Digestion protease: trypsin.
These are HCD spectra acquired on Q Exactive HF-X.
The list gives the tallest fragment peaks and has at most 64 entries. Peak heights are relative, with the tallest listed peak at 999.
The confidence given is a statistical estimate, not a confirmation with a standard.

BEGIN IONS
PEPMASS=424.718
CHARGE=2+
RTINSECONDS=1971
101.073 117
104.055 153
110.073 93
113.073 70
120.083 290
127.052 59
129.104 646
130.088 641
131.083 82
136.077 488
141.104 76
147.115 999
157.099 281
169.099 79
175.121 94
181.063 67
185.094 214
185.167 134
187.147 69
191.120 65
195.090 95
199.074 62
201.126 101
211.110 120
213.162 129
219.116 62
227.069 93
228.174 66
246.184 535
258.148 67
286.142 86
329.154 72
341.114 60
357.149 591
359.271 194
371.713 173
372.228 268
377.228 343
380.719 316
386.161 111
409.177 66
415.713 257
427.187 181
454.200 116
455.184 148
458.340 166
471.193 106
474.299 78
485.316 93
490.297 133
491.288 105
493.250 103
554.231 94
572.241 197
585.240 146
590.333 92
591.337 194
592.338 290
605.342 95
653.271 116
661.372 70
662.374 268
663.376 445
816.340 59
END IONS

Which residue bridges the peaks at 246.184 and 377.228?
The residue matching the gap of 131.044 is methionine (M), residue mass 131.040.

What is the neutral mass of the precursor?
847.421 Da, the result of (m/z minus 1.00728) times 2.

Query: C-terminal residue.
It is lysine (K).

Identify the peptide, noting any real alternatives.
QDDIMVK (firm)

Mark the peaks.
a1 (101.073), imm M (104.055), y1-H2O (129.104), y1-NH3 (130.088), y1 (147.115), b2-NH3 (227.069), y2-H2O (228.174), y2 (246.184), b3-H2O (341.114), y3 (377.228), precursor-H2O^2 (415.713), b4-H2O (454.200), b4-NH3 (455.184), b5-H2O (585.240), y5 (605.342)
Likely co-fragmented peptide: GTGHGDQYVIVK [z=3] - y3 (359.271), y4 (458.340), b7 (653.271), b8 (816.340)